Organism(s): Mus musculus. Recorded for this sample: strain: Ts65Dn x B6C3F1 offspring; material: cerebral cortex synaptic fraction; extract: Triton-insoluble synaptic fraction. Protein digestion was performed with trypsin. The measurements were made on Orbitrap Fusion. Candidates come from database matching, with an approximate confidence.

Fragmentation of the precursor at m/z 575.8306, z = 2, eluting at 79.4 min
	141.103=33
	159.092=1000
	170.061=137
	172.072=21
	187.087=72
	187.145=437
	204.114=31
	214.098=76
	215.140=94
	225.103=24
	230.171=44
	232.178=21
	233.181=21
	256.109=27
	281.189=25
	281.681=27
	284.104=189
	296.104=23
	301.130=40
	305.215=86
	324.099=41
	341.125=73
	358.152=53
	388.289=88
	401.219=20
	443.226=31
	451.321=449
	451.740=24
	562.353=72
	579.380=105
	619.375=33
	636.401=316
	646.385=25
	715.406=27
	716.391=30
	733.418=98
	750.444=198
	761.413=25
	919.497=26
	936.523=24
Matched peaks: 451.321 -> y(1); 579.380 -> y(2); 636.401 -> y(3); 750.444 -> y(4); 936.523 -> y(5); 215.140 -> b(2); 401.219 -> b(3); 562.353 -> y(2)-NH3; 619.375 -> y(3)-NH3; 733.418 -> y(4)-NH3; 919.497 -> y(5)-NH3; 187.145 -> a(2); 172.072 -> int(NG); 301.130 -> int(WN); 358.152 -> int(WNG); 159.092 -> immonium W; 305.215 -> whole tag
Sequence: TLWNGQK(tmtpro)
Conf.: 0.98
Modified residues: a TMTpro tag on K7
Elemental formula: C46[13C]7H84N12[15N]2O14
Error: -0.0 ppm
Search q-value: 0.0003
Protein's organism: Mus musculus
Residues whose order the peaks leave open: T1-L2